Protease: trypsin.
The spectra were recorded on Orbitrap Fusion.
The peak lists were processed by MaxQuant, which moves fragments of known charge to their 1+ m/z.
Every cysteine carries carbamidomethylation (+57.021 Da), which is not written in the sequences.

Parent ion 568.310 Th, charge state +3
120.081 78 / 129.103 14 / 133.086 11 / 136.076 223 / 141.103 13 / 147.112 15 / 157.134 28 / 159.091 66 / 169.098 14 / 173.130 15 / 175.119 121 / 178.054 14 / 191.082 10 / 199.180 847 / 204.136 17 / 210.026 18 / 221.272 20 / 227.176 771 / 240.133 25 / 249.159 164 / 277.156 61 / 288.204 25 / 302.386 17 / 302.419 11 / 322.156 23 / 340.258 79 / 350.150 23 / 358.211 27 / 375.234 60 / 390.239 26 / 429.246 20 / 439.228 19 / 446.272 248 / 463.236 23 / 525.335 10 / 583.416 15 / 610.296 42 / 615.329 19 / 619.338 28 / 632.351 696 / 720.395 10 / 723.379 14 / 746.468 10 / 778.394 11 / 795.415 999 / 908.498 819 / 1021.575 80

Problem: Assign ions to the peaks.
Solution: 147.112 = y1 | 204.136 = y2 | 619.338 = y7 | 795.415 = y15^2 | 358.211 = b3 | 610.296 = b5 | 723.379 = b6 | 129.103 = y1-18 | 120.081 = immonium F

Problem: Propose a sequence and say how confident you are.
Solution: LPFDHLLFTGATSVGK
Estimated probability: 99%

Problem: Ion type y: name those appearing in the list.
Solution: y1, y2, y7 and y15.

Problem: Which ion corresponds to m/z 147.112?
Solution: The ion observed at m/z 147.112 is y1. It represents the last residue (K), charge 1+.

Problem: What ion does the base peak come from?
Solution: You are looking at y15^2 at m/z 795.415, which corresponds to the last 15 residues (PFDHLLFTGATSVGK), charge 2+.

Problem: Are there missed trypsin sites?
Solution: Zero missed sites.